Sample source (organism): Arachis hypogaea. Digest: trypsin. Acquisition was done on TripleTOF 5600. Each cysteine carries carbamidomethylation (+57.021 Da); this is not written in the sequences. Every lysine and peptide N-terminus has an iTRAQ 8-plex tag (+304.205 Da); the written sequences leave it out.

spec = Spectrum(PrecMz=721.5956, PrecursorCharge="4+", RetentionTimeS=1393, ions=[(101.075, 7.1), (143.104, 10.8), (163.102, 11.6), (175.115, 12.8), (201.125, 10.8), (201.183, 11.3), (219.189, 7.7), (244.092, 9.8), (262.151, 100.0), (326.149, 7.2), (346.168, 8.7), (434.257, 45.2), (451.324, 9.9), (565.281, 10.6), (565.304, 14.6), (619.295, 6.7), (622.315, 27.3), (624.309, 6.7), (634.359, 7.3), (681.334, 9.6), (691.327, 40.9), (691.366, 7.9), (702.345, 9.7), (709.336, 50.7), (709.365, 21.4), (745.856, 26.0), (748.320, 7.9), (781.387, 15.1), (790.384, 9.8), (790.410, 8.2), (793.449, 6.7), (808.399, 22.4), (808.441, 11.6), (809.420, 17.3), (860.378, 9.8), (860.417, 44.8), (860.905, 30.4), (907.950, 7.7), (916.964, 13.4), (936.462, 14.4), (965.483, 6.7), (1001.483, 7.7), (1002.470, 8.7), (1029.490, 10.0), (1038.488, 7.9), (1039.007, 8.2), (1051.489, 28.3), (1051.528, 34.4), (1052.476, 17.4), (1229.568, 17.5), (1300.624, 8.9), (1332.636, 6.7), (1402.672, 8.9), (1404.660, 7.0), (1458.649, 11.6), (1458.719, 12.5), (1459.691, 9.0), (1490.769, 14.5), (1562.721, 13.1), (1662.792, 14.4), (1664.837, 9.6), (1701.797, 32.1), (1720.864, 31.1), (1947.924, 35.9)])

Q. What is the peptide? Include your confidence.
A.
  EMGSVQDLGTASASQVNREEIDSR: 0.99

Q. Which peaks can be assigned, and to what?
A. [(175.115, "y1"), (244.092, "internal QD"), (262.151, "y2"), (434.257, "b1"), (565.304, "b2"), (619.295, "y5"), (622.315, "b3"), (691.327, "b4-H2O"), (702.345, "y12++"), (709.336, "b4"), (745.856, "y13++"), (781.387, "y14++"), (790.410, "b5-H2O"), (808.399, "b5"), (860.417, "y16++"), (907.950, "y17-H2O++"), (916.964, "y17++"), (936.462, "b6"), (965.483, "y18-H2O++"), (1001.483, "y8-NH3"), (1029.490, "y19-H2O++"), (1038.488, "y19++"), (1051.489, "b7"), (1332.636, "y11"), (1662.792, "y15"), (1701.797, "y16-H2O"), (1947.924, "y18")]

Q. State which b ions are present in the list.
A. b1, b2, b3, b4, b5, b6 and b7.

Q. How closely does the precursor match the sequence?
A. Theory gives m/z 721.6068; the error is then -15.6 ppm.

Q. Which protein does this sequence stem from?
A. RRM domain-containing protein (Ahy_B10g101233, A0A444WYX1), residues 45 to 68.

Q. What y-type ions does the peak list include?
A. y1, y2, y5, y11, y12, y13, y14, y15, y16, y17, y18 and y19.